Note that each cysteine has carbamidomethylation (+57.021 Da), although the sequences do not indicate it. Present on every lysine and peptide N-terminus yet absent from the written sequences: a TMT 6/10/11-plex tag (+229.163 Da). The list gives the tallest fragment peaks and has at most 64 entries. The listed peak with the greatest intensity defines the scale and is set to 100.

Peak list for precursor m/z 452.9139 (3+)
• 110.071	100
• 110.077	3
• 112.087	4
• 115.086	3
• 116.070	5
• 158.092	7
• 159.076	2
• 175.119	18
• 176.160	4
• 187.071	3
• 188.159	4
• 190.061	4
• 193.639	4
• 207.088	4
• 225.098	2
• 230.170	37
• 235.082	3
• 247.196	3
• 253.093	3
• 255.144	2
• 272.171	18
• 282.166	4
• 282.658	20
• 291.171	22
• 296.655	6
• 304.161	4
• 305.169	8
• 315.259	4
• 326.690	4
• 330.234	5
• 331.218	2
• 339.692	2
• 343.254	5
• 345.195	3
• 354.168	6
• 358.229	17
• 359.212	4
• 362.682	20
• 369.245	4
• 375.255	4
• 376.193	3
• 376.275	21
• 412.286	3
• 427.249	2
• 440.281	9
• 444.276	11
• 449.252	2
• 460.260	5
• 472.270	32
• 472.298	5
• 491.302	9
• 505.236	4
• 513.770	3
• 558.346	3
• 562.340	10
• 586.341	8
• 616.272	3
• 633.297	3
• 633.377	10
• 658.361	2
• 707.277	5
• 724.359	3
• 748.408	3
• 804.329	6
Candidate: QNHDAADK [99%]
PTMs: only the fixed ones
Elemental formula: C51[13C]8H95N15[15N]2O19
Calculated mass: 1355.7199 Da
Precursor mass error: -0.0 ppm
Explained intensity: 57%
Source protein: Heterogeneous nuclear ribonucleoprotein A0 (HNRNPA0, Q13151)
Residues the ladder does not order: none
Explained peaks:
- 110.071: immonium H
- 159.076: internal DA-CO
- 187.071: internal DA
- 225.098: internal HD-CO
- 230.170: tag ion
- 253.093: internal HD
- 296.655: b3-NH3++
- 305.169: b3++
- 330.234: a1+
- 354.168: b4-NH3++
- 358.229: b1+
- 362.682: b4++
- 376.275: y1+
- 444.276: a2+
- 472.270: b2+
- 491.302: y2+
- 562.340: y3+
- 633.377: y4+
- 724.359: b4+
- 748.408: y5+

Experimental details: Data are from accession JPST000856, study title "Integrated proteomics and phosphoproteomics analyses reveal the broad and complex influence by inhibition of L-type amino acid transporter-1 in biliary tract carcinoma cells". The sample was prepared from Homo sapiens. Digestion was done with trypsin. Which instrument? Q Exactive.